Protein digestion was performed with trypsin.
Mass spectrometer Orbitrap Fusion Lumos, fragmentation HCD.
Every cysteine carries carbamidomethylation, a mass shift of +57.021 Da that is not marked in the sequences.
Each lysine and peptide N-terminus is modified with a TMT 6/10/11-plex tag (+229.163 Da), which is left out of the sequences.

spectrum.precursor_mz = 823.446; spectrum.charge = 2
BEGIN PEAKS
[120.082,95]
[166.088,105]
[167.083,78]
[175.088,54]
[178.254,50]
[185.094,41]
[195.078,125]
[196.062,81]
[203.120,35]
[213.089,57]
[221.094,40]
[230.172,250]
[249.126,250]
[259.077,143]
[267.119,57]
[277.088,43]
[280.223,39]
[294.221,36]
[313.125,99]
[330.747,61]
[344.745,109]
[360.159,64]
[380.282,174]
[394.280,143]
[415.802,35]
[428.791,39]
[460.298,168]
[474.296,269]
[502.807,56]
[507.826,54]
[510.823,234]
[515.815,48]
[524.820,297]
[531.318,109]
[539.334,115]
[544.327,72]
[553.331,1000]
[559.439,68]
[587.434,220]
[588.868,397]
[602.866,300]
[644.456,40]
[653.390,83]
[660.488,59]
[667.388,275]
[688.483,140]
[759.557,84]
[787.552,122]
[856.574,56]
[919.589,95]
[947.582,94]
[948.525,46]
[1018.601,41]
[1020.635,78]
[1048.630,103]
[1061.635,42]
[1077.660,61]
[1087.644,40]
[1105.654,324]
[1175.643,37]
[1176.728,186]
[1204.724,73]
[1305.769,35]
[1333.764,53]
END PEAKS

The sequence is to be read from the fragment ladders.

Since the precursor at m/z 823.446 has charge 2+, its neutral mass is 1644.877 Da.

Here is the b series, read from the N-terminus and starting from a proton (1.007):
b1 587.434: +586.427 = K(+229.16) with the terminal +229.16
b2 688.483: +101.049 = T
b3 787.552: +99.069 = V
b4 947.582: +160.030 = C(+57.02)
b5 1048.630: +101.048 = T
b6 1105.654: +57.024 = G
b7 1204.724: +99.070 = V
b8 1333.764: +129.040 = E
Between the last b ion and the whole peptide (MH+ - H2O): 294.11 = a gap consistent with F + M(+15.99), or M + Y

So far the sequence reads KTVCTGVE[294.11], with masses in place of the unread parts.

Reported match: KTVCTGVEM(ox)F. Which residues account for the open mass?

M(ox)F weighs 294.104, for the gap of 294.11.
Whole peptide: calculated 1644.862 Da, measured 1644.877.

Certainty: very high, 99%
Peak identities: 120.082 Imm-F; 166.088 y1; 230.172 tag ion; 249.126 y2-CH4SO; 259.077 internal-EM(ox)-H2O; 277.088 internal-EM(ox); 313.125 y2; 515.815 b5-H2O++; 524.820 b5++; 544.327 b6-H2O++; 553.331 b6++; 559.439 a1; 587.434 b1; 602.866 b7++; 660.488 a2; 667.388 b8++; 688.483 b2; 759.557 a3; 787.552 b3; 919.589 a4; 947.582 b4; 1020.635 a5; 1048.630 b5; 1077.660 a6; 1087.644 b6-H2O; 1105.654 b6; 1176.728 a7; 1204.724 b7; 1305.769 a8; 1333.764 b8